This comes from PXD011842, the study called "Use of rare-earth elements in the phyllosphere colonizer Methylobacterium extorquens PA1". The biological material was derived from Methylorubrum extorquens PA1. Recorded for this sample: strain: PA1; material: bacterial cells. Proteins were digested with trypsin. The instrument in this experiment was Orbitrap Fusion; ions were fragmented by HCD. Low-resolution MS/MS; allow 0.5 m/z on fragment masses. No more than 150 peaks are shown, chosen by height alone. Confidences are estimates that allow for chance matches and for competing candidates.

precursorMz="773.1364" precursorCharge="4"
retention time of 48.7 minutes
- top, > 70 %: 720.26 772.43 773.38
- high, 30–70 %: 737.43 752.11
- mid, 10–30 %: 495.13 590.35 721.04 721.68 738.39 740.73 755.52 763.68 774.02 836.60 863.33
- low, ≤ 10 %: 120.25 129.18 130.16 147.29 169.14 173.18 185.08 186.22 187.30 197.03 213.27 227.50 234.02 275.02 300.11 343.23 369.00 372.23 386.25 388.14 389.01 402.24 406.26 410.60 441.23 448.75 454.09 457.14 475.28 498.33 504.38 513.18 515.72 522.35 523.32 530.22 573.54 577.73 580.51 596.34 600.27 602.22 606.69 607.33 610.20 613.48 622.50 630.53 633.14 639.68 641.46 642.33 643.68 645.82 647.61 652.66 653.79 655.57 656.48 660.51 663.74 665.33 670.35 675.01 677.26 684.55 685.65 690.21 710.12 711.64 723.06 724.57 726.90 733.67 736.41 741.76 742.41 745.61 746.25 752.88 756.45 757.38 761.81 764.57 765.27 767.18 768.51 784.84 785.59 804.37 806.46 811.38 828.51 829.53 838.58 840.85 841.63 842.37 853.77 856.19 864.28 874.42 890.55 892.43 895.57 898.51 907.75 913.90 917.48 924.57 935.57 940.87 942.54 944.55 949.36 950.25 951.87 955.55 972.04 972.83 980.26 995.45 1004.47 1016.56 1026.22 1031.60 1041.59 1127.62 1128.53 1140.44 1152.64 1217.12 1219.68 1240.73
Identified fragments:
147.29 → y1
475.28 → y4
590.35 → y5
737.43 → y6
836.60 → y7
907.75 → y8
841.63 → b8
942.54 → b9
1041.59 → b10
1240.73 → b12
806.46 → b15(2+)
863.33 → b16(2+)
898.51 → b17(2+)
949.36 → b18(2+)
752.11 → b22(3+)
129.18 → y1-18
720.26 → y6-17
924.57 → b9-18
733.67 → b14-18(2+)
120.25 → imm. F
738.39 → y6 M+1
Sequence: KVEC(+57.02)AGPVTVAQKDQIATGDNAVFDQEAK
Estimated confidence: confident, 99%
Mods: carbamidomethylation on C4; Formula: C131H213N37O47S; Calculated monoisotopic mass: 3088.5135 Da; Share of listed intensity explained: 25%; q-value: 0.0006; Precursor neutral mass: 3088.516 Da; Order not shown by the fragments: K1-V8, A11-Q12, K13-Q15, G19-N21, Q26-A28